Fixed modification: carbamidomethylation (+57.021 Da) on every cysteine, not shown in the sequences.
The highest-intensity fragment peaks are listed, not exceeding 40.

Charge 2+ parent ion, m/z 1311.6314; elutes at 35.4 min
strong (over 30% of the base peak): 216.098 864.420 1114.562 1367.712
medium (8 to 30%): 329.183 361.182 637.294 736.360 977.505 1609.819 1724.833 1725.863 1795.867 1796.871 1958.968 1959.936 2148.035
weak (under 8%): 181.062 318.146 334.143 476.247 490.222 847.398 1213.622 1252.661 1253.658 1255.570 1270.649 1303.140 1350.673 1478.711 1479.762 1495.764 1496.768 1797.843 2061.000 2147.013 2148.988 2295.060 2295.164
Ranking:
1. SQIFSTYADNQPGVHIQVFEGER - 99%
Mods: none; Molecular formula: C116H172N32O38; Monoisotopic mass: 2621.2510 Da; Precursor mass error: -1.1 ppm; Intensity explained: 83%; Bond coverage: 17 of 22; Protein: Heat shock 70 kDa protein (LMXM_28_2770, E9B099); Residues: 428-450; Taxon: Leishmania mexicana; Precursor neutral mass: 2621.248 Da; Stretches of unproven order: S1-Q2, S5-Y7, G21-R23
Fragment annotation:
y(3): 361.18
y(4): 490.22
y(5): 637.29
y(6): 736.36
y(7): 864.42
y(8): 977.51
y(9): 1114.56
y(10): 1213.62
y(11): 1270.65
y(12): 1367.71
y(13): 1495.76
y(14): 1609.82
y(15): 1724.83
y(16): 1795.87
y(19): 2147.01
b(2): 216.10
b(3): 329.18
b(4): 476.25
b(11): 1255.57
y(7)-NH3: 847.40
y(12)-NH3: 1350.67
y(13) 13C: 1496.77
y(16) 13C: 1796.87

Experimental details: Sample source (organism): Leishmania mexicana MHOM/GT/2001/U1103. Digestion enzyme: trypsin. These spectra were measured on Q Exactive.